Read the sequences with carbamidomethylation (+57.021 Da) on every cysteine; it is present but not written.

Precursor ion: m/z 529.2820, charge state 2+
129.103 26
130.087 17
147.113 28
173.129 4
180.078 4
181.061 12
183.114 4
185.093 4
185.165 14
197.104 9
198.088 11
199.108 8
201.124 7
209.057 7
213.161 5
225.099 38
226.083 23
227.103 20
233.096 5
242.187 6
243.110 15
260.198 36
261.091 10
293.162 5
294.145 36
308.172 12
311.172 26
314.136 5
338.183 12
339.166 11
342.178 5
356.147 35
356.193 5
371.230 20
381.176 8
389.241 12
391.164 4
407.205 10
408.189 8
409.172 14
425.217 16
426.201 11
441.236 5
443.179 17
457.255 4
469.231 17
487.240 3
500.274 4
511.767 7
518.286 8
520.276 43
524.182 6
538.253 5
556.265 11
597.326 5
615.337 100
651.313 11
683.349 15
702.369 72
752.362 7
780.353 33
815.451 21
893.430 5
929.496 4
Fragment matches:
| m/z | ion |
|---|---|
| 129.103 | y(1)-H2O |
| 130.087 | y(1)-NH3 |
| 147.113 | y(1) |
| 173.129 | IS-CO internal |
| 183.114 | IS-H2O internal |
| 185.093 | SP internal |
| 199.108 | PE-CO internal |
| 201.124 | IS internal |
| 225.099 | b(2)-H2O |
| 226.083 | b(2)-NH3 |
| 227.103 | PE internal |
| 242.187 | y(2)-H2O |
| 243.110 | b(2) |
| 260.198 | y(2) |
| 308.172 | y(5)++ |
| 314.136 | SPE internal |
| 338.183 | b(3)-H2O |
| 339.166 | b(3)-NH3 |
| 356.147 | PEE internal |
| 356.193 | b(3) |
| 371.230 | y(3)-H2O |
| 389.241 | y(3) |
| 425.217 | b(4)-H2O |
| 426.201 | b(4)-NH3 |
| 443.179 | SPEE internal |
| 469.231 | PEEL internal |
| 500.274 | y(4)-H2O |
| 518.286 | y(4) |
| 520.276 | p-H2O++ |
| 597.326 | y(5)-H2O |
| 615.337 | y(5) |
| 651.313 | b(6)-H2O |
| 702.369 | y(6) |
| 780.353 | b(7)-H2O |
| 815.451 | y(7) |
| 929.496 | y(8) |
Leading candidate: QNISPEELK
Est. probability: 99%
Modified residues: none
Molecular formula: C45H76N12O17
Calculated mass: 1056.5451 Da
Precursor mass error: +4.1 ppm
Organism: Homo sapiens

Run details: The specimen is from Homo sapiens. Fragmentation method: HCD.